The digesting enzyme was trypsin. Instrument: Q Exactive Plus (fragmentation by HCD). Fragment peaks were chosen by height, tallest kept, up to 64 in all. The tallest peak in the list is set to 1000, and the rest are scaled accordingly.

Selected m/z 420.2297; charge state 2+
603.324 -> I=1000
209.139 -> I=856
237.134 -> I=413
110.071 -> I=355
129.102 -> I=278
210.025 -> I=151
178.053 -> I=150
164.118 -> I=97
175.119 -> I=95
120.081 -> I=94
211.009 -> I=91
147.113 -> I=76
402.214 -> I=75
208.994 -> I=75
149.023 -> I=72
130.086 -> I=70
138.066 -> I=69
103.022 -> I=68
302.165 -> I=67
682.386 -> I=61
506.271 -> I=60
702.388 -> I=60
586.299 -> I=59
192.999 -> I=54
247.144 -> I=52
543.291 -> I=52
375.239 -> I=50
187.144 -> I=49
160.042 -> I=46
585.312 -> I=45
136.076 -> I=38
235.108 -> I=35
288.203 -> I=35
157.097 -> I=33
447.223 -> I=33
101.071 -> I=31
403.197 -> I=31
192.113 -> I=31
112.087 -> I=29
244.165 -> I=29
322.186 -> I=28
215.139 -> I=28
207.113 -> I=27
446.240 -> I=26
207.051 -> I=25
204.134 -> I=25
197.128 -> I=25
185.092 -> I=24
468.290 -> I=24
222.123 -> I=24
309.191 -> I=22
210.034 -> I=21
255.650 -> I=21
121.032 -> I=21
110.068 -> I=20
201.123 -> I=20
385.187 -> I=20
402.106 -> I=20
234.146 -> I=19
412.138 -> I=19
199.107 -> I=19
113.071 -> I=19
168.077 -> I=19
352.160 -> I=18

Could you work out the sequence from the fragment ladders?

The precursor has m/z 420.2297 and charge 2+, which gives a neutral mass of 838.445 Da.

y series, C-terminal end first, starting from the mass of water plus a proton (19.018):
y1 175.119: +156.101 = R
y2 322.186: +147.067 = F
y4 506.271: +184.085 = a gap, perhaps P + S
y5 603.324: +97.053 = P
y6 702.388: +99.064 = V
Step from the last y ion to MH+: 137.06 = H

Combined: HVP[184.085 Da]FR. These steps give only the mass of each gap.

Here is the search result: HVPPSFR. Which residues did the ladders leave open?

The gap of 184.085 is PS, calculated 184.085.
Its calculated mass is 838.445 Da, and the precursor gives 838.445.

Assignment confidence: 98%
Peak annotations: y1 at 175.119 | y2 at 322.186 | y4 at 506.271 | y5 at 603.324 | y5++ at 302.165 | y6 at 702.388 | b2 at 237.134 | y5-H2O at 585.312 | y5-NH3 at 586.299 | a2 at 209.139 | int. PS-CO at 157.097 | int. PS at 185.092 | int. VP at 197.128 | int. SF-CO at 207.113 | int. SF at 235.108 | immonium H at 110.071 | immonium R-NH3 at 112.087 | immonium F at 120.081